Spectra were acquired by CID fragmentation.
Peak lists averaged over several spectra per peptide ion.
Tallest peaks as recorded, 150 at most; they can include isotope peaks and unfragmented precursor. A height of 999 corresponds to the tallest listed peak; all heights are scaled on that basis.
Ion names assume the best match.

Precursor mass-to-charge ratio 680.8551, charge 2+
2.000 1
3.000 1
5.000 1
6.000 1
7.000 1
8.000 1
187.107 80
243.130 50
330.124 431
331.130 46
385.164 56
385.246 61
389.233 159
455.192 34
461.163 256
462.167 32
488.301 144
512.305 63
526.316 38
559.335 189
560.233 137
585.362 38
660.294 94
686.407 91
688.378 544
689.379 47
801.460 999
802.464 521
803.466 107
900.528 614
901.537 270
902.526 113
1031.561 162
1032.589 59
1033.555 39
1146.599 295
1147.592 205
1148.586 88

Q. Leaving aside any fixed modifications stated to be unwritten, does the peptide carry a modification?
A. No modifications to list.

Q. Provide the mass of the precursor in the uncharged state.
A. 1359.696 Da; that is (m/z − 1.00728) times 2.

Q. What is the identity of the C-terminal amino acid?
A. That is lysine (K).

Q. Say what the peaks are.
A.
a2 187.107
internal IE 243.130
b3 330.124
b3+i 331.130
y3 389.233
b4 461.163
b4+i 462.167
y4 488.301
y5 559.335
b5 560.233
y6 688.378
y6+i 689.379
y7 801.460
y7+i 802.464
y7+2i 803.466
y8 900.528
y8+i 901.537
y8+2i 902.526
y9 1031.561
y10 1146.599
y10+i 1147.592
y10+2i 1148.586

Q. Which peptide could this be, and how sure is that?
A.
- DVDMVIEAVIEK: secure

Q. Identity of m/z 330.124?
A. The peak at m/z 330.124 comes from b3, that is, the first 3 residues (DVD), charge 1+.

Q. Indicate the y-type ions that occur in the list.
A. y3, y4, y5, y6, y7, y8, y9 and y10.

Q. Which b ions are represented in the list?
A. b3, b4 and b5.